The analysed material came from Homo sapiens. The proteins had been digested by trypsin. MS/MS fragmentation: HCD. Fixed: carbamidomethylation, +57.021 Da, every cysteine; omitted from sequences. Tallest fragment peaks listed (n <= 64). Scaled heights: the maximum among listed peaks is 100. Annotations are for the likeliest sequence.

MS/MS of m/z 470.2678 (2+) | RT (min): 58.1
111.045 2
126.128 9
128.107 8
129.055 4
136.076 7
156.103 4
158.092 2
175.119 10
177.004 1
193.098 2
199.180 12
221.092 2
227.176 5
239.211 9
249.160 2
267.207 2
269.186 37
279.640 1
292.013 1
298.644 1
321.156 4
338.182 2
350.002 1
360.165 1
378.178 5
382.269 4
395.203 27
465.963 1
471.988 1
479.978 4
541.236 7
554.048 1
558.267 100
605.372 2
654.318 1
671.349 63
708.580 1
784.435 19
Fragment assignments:
m/z 175.119: y1
m/z 338.182: y2
m/z 395.203: y3
m/z 558.267: y4
m/z 279.640: y4^2+
m/z 671.349: y5
m/z 784.435: y6
m/z 156.103: b1
m/z 269.186: b2
m/z 382.269: b3
m/z 158.092: y1-NH3
m/z 321.156: y2-NH3
m/z 378.178: y3-NH3
m/z 541.236: y4-NH3
m/z 654.318: y5-NH3
m/z 128.107: a1
m/z 193.098: int. YG-CO
m/z 199.180: int. LL-CO
m/z 221.092: int. YG
m/z 227.176: int. LL
m/z 136.076: Imm-Y
Peptide call: [Acetyl]-LLLYGYR (99%)
Modifications: acetylation on the N-terminus; Calculated mass: 938.5226 Da; Share of listed intensity explained: 88%; Backbone bonds with an ion: 6 of 6; Source protein: Nucleoside diphosphate-linked moiety X motif 6 (NUDT6, P53370); Location: 270-276; Taxon: Homo sapiens; Residues whose order the peaks leave open: none